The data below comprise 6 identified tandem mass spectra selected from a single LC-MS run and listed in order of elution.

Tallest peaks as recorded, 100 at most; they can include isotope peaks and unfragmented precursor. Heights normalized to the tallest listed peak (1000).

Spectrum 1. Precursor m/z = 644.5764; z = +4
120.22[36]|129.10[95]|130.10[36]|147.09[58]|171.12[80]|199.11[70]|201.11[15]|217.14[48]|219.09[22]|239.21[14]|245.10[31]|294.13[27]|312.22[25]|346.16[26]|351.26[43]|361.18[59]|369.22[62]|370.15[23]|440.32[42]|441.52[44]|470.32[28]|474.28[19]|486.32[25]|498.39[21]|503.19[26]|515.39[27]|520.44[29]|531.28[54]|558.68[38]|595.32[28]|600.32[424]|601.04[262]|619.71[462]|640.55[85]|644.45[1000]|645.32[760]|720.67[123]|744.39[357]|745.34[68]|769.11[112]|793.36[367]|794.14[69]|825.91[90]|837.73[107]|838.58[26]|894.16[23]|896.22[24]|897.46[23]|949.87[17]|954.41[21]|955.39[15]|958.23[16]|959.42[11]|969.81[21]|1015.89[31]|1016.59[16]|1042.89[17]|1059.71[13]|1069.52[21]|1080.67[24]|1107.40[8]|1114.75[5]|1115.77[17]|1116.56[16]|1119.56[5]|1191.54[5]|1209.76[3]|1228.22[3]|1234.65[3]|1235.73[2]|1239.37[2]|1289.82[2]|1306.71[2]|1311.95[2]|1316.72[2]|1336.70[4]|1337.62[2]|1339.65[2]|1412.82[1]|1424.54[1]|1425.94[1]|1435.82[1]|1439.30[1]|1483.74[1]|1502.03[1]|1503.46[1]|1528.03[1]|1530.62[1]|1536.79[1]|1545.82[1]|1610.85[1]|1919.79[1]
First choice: TPFAEDQLHTVPERSPENSPPVK [0.99]
What each peak is:
imm. F: 120.22
y1-H2O: 129.10
y1: 147.09
a2: 171.12
b2: 199.11
b3: 346.16
y4: 440.32
b9^2: 520.44
y15^3: 558.68
y19^3: 720.67
y20^3: 744.39
y14^2: 769.11
y21^3: 793.36
y22^3: 825.91
y15^2: 837.73
y16^2: 894.16
y9: 954.41
y9 isotope: 955.39
y17^2: 958.23
b19-H2O^2: 1059.71
y20^2: 1115.77
y13: 1435.82
y14: 1536.79

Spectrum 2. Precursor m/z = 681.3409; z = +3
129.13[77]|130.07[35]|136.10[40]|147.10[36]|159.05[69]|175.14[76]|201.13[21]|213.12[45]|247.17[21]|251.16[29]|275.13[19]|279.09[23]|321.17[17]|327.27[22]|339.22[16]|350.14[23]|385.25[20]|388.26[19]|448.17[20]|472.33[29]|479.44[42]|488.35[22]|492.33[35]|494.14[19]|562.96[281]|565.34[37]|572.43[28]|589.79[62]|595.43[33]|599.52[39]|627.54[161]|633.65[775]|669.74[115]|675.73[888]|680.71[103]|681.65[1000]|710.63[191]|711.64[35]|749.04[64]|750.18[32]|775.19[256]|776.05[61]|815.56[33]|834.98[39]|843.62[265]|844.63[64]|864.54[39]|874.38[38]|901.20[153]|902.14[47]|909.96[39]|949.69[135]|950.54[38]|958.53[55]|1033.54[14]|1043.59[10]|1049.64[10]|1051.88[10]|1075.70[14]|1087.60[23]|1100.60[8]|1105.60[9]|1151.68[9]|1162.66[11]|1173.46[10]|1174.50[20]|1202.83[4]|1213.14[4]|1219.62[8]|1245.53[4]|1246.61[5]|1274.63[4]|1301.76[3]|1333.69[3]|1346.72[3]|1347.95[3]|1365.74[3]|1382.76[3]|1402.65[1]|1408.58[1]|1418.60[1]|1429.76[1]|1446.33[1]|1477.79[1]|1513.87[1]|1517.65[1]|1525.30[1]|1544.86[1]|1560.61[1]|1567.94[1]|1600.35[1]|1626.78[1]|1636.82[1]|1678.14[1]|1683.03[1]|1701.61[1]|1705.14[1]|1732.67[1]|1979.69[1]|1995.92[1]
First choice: GSPDHELQQTIRDNLYR [0.99]
What each peak is:
imm. Y: 136.10
y1: 175.14
b5: 494.14
y13^3: 562.96
y4: 565.34
y15-H2O^3: 627.54
y15^3: 633.65
precursor-H2O^3: 675.73
y11^2: 710.63
y12^2: 775.19
y13^2: 843.62
b8: 864.54
y14^2: 901.20
y7: 949.69
y7 isotope: 950.54

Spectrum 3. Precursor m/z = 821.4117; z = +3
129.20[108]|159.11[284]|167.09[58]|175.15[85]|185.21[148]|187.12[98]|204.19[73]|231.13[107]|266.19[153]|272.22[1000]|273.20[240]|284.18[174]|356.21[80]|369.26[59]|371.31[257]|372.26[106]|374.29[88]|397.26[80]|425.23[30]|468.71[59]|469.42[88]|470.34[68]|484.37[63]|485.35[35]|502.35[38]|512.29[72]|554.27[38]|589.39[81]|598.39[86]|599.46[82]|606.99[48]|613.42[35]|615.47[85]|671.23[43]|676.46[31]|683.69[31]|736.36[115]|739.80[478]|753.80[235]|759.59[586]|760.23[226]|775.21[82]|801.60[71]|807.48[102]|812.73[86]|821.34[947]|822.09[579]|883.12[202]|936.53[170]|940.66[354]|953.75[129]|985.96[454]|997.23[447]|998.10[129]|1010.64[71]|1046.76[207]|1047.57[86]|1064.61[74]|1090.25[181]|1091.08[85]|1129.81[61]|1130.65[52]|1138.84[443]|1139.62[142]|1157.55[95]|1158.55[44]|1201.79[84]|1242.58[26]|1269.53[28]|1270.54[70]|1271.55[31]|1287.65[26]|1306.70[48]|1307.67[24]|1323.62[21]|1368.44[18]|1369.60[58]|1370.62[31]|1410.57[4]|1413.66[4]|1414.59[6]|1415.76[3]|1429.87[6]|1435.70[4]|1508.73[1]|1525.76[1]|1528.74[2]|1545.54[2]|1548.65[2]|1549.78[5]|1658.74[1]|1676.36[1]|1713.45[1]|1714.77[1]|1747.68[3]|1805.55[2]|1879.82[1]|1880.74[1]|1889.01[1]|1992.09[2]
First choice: SVPSVIDSENKNQQEAFSQGLGK [0.99]
What each peak is:
y1-H2O: 129.20
a2 or y3^2: 159.11
b2: 187.12
y2: 204.19
b3-H2O: 266.19
b3: 284.18
y4-H2O: 356.21
b4: 371.31
y4: 374.29
y9^2: 468.71
y5-H2O: 484.37
y5: 502.35
y6: 589.39
y7: 736.36
y21^3: 759.59
y14^2: 775.21
y8: 807.48
y16^2: 883.12
y9: 936.53
y17^2: 940.66
y18^2: 997.23
b10-H2O: 1010.64
y19^2: 1046.76
y10: 1064.61
y20^2: 1090.25
y21^2: 1138.84
b12: 1270.54
b12 isotope: 1271.55
y12: 1306.70
y12 isotope: 1307.67
y17: 1879.82
y17 isotope: 1880.74

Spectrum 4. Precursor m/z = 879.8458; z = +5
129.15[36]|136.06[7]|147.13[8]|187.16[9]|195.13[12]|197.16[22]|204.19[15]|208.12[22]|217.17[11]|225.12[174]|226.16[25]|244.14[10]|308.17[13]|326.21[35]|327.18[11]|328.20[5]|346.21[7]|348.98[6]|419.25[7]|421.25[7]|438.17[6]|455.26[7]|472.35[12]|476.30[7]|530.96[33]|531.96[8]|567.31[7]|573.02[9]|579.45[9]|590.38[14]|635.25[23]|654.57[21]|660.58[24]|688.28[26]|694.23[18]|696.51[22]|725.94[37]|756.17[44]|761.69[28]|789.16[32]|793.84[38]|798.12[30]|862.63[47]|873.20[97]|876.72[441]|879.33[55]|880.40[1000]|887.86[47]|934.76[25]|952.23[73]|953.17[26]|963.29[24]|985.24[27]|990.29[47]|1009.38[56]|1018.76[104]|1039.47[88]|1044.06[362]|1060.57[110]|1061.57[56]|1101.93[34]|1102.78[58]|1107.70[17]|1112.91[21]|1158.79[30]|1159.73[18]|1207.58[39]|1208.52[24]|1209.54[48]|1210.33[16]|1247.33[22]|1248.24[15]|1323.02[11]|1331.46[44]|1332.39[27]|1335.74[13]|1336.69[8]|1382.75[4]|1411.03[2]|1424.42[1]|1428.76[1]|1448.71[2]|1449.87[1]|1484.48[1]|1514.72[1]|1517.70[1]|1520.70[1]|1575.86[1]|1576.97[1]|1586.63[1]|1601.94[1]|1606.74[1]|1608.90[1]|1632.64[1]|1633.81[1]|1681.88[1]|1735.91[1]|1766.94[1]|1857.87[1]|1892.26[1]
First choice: SHTITRPPENKDDDKPFTISVNPNDKLKFPIMENGSQGK [0.99]
What each peak is:
y1-H2O: 129.15
a2: 197.16
y2: 204.19
b2: 225.12
b3-H2O: 308.17
b3: 326.21
y10^2: 530.96
y6: 590.38
b6: 696.51
y14^2: 789.16
b21^3: 793.84
a8: 862.63
precursor-H2O^5: 876.72
y24^3: 887.86
y17^2: 952.23
b17^2: 990.29
y18^2: 1009.38
y10: 1060.57
y10 isotope: 1061.57
y21^2: 1158.79
y11: 1207.58
y11 isotope: 1208.52
y22^2: 1209.54
b22^2: 1247.33
y24^2: 1331.46
y12: 1335.74
y12 isotope: 1336.69
b14: 1606.74

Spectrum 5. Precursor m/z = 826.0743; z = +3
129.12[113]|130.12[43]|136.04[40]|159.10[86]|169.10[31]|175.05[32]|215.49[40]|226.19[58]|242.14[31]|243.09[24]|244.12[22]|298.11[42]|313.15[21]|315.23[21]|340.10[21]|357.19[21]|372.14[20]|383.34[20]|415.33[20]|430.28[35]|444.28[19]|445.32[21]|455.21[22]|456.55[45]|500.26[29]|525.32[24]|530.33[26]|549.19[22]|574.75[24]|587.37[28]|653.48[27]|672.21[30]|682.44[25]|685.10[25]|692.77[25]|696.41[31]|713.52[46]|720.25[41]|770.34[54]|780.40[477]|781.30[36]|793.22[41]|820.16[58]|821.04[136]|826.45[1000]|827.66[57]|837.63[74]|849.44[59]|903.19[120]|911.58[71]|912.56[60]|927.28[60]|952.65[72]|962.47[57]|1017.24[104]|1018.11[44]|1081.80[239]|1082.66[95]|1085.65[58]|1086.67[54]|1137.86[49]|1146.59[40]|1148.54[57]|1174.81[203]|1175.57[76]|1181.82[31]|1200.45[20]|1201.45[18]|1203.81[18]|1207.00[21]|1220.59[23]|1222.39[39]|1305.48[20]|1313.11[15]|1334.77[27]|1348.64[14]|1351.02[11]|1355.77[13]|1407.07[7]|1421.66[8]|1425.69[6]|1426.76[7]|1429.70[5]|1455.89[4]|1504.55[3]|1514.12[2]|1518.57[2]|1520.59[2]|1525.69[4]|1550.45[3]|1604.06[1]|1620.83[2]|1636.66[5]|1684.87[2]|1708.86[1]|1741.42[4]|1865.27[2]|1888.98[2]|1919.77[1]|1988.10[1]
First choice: KWEEVMANAQETGNLVMDVRR [0.90]
What each peak is:
imm. W: 159.10
y1: 175.05
b2-NH3: 298.11
y2-H2O: 313.15
b2: 315.23
y3: 430.28
b3: 444.28
b5: 672.21
precursor-H2O^3: 820.16
y15^2: 837.63
y16^2: 903.19
y17^2: 952.65
y18^2: 1017.24
y19^2: 1081.80
y20^2: 1174.81

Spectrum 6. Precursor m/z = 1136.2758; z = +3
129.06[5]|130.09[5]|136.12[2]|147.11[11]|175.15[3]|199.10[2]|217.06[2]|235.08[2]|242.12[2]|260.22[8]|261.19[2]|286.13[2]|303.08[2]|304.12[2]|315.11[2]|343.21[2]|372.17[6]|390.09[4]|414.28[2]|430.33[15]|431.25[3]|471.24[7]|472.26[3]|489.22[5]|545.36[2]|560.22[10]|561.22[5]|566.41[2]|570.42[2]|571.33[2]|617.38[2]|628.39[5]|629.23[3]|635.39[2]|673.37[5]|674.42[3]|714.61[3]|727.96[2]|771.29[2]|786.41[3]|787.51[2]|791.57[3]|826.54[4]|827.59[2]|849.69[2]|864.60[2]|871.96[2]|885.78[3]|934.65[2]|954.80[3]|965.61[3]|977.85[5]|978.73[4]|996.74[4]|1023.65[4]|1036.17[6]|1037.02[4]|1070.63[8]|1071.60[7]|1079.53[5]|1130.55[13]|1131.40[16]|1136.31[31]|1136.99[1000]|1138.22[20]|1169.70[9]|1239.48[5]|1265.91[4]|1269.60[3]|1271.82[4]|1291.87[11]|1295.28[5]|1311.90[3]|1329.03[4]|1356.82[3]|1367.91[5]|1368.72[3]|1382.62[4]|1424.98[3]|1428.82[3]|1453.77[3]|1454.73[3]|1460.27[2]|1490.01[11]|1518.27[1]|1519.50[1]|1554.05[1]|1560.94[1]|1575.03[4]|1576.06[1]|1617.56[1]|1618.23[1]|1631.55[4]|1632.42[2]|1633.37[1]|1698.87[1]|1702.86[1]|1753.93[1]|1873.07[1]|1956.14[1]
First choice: (ac)-MESVALLQRPSQAPSASALASESARPLADGLIK [0.99]
What each peak is:
y1-H2O: 129.06
y1-NH3: 130.09
y1: 147.11
y2-H2O: 242.12
y2: 260.22
b2: 303.08
b3-H2O: 372.17
b3: 390.09
y4: 430.33
y4 isotope: 431.25
b4-H2O: 471.24
b4-H2O isotope: 472.26
b4: 489.22
y5: 545.36
b5: 560.22
b5 isotope: 561.22
y12^2: 635.39
b6: 673.37
b6 isotope: 674.42
y14^2: 714.61
b7: 786.41
b7 isotope: 787.51
y8: 826.54
y8 isotope: 827.59
y18^2: 885.78
y9-NH3: 965.61
y20^2: 977.85
b9: 1070.63
b9 isotope: 1071.60
precursor-H2O^3: 1130.55
y12: 1269.60
y13: 1356.82
y27^2: 1367.91
b12: 1382.62
b13: 1453.77
b13 isotope: 1454.73
y29^2: 1460.27
y32^2: 1617.56
y17: 1698.87

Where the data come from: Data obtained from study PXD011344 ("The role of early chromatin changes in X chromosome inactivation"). Sample species: Mus musculus. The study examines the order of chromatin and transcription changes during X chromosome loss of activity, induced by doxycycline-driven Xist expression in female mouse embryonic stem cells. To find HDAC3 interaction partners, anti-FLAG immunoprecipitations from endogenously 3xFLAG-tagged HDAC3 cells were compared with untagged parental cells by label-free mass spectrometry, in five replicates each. Sample details: strain: TX1072 female embryonic stem cell line or derived clone; material: embryonic stem cell nuclear extract; extract: anti-FLAG immunoprecipitation, on-bead digest. Proteins were proteolysed with trypsin. The measurements used Orbitrap Fusion as the mass spectrometer and HCD for fragmentation. Expect fragment mass errors of up to 0.5 m/z.